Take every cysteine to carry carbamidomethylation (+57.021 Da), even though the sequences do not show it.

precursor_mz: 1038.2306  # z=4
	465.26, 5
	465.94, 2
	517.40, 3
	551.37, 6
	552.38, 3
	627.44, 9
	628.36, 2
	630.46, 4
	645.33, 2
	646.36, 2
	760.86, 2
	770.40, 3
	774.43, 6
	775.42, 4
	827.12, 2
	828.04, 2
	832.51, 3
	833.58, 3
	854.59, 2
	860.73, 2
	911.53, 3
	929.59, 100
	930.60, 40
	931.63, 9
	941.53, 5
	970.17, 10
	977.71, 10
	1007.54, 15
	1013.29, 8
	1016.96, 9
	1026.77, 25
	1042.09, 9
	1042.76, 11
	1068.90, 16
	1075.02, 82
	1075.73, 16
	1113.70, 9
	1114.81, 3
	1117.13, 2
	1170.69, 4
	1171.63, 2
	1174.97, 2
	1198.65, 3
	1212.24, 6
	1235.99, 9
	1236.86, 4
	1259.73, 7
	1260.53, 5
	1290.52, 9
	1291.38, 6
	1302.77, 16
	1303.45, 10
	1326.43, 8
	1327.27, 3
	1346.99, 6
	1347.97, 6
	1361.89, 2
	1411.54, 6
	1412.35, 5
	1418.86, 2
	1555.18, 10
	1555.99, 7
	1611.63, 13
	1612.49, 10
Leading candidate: TEAGAETRS[+79.9663]PGKAEAESDALPDDTVIESEALPSDIAAEAR
P(correct): 0.50
Other possibilities: TEAGAETRSPGKAEAES[+79.9663]DALPDDTVIESEALPSDIAAEAR (0.20); T[+79.9663]EAGAETRSPGKAEAESDALPDDTVIESEALPSDIAAEAR (0.10); TEAGAET[+79.9663]RSPGKAEAESDALPDDTVIESEALPSDIAAEAR (0.05); other (0.15)
These differ only in where the modification sits.
Protein match: ATP-dependent RNA helicase DDX24 (DDX24, Q9GZR7)
Protein positions: 279-318
Organism: Homo sapiens
Precursor neutral mass: 4148.893 Da
Assignments for the leading candidate:
	465.26, 5 <unknown>
	465.94, 2 <unknown>
	517.40, 3 <y5>
	551.37, 6 <unknown>
	552.38, 3 <unknown>
	627.44, 9 <unknown>
	628.36, 2 <unknown>
	630.46, 4 <y6>
	645.33, 2 <unknown>
	646.36, 2 <unknown>
	760.86, 2 <unknown>
	770.40, 3 <unknown>
	774.43, 6 <unknown>
	775.42, 4 <unknown>
	827.12, 2 <unknown>
	828.04, 2 <unknown>
	832.51, 3 <y8>
	833.58, 3 <b16++>
	854.59, 2 <unknown>
	860.73, 2 <unknown>
	911.53, 3 <y9-H2O>
	929.59, 100 <y9>
	930.60, 40 <y9 isotope>
	931.63, 9 <unknown>
	941.53, 5 <unknown>
	970.17, 10 <b19++>
	977.71, 10 <b20-H3PO4++>
	1007.54, 15 <unknown>
	1013.29, 8 <unknown>
	1016.96, 9 <unknown>
	1026.77, 25 <b20++>
	1042.09, 9 <unknown>
	1042.76, 11 <y10>
	1068.90, 16 <unknown>
	1075.02, 82 <b21++>
	1075.73, 16 <unknown>
	1113.70, 9 <y11>
	1114.81, 3 <y11 isotope>
	1117.13, 2 <unknown>
	1170.69, 4 <unknown>
	1171.63, 2 <unknown>
	1174.97, 2 <unknown>
	1198.65, 3 <unknown>
	1212.24, 6 <unknown>
	1235.99, 9 <b36+++>
	1236.86, 4 <unknown>
	1259.73, 7 <unknown>
	1260.53, 5 <unknown>
	1290.52, 9 <b25++>
	1291.38, 6 <unknown>
	1302.77, 16 <unknown>
	1303.45, 10 <unknown>
	1326.43, 8 <b39+++>
	1327.27, 3 <unknown>
	1346.99, 6 <b26++>
	1347.97, 6 <unknown>
	1361.89, 2 <unknown>
	1411.54, 6 <b27++>
	1412.35, 5 <unknown>
	1418.86, 2 <unknown>
	1555.18, 10 <unknown>
	1555.99, 7 <unknown>
	1611.63, 13 <b31++>
	1612.49, 10 <unknown>

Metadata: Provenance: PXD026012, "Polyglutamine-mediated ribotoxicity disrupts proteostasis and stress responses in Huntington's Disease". Organisms in this study: Homo sapiens and Mus musculus. Polysome or detergent-resistant aggregate proteins precipitated with methanol-chloroform, reduced, alkylated and trypsin digested in urea. Peptides were separated by nanoLC on a C18 EASY-Spray column and analysed by data-dependent MS/MS on a Q Exactive Plus or Orbitrap Elite. Conditions of this sample: method: CID, ion trap MS/MS peak list (MaxQuant). Proteolysis was carried out with trypsin. Expect fragment mass errors of up to 0.5 m/z.